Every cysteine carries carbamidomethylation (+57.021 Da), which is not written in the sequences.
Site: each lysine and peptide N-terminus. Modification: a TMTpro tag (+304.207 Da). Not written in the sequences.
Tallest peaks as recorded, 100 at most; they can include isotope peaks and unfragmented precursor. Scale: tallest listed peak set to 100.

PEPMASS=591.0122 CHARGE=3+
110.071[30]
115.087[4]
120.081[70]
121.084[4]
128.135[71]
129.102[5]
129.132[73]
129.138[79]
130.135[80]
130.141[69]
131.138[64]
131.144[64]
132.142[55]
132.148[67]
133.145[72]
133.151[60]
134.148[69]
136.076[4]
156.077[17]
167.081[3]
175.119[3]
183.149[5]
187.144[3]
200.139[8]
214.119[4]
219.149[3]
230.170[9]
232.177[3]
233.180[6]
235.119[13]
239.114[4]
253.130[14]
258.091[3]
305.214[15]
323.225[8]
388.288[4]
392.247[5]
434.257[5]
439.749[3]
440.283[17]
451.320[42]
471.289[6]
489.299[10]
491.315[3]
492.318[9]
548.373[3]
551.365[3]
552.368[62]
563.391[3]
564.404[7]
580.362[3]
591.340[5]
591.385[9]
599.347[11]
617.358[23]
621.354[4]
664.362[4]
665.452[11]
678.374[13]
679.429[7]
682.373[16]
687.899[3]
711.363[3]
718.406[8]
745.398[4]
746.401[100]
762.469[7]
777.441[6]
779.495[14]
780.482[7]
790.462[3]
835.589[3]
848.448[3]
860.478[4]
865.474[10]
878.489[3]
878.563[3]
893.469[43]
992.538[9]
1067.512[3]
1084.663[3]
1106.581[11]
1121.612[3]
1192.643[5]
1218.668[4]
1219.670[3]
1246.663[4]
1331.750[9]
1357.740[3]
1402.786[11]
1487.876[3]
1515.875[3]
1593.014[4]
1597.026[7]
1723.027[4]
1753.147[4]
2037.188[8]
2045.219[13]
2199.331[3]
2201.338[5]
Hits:
#1 PSQEFVNITK | 99%
Calculated mass: 1770.0173 Da
Precursor error: -1.4 ppm
Matched intensity: 76%
Backbone bonds with an ion: 8 of 9
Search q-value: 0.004
Species: Rattus norvegicus
Measured neutral mass: 1770.015 Da
Specificity: one end was not made by the enzyme
Explained peaks: [(120.08, "immonium F"), (121.08, "immonium F isotope"), (128.14, "reporter"), (129.13, "reporter"), (129.14, "reporter"), (130.14, "reporter"), (130.14, "reporter"), (131.14, "reporter"), (131.14, "reporter"), (132.14, "reporter"), (132.15, "reporter"), (133.15, "reporter"), (133.15, "reporter"), (134.15, "reporter"), (214.12, "internal VN"), (305.21, "cleaved tag"), (451.32, "y1"), (471.29, "b2-H2O"), (489.30, "b2"), (552.37, "y2"), (599.35, "b3-H2O"), (617.36, "b3"), (665.45, "y3"), (718.41, "a4"), (746.40, "b4"), (762.47, "y4-NH3"), (779.50, "y4"), (865.47, "a5"), (878.56, "y5"), (893.47, "b5"), (992.54, "b6"), (1106.58, "b7")]

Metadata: The sample was prepared from Rattus norvegicus. Sample conditions: material: hippocampus; time: aged (70 weeks old at start); tmt mix: ethanol gavage and water gavage rats; fraction: 6. Peptides were produced with trypsin as the protease. Mass spectrometer: Q Exactive HF.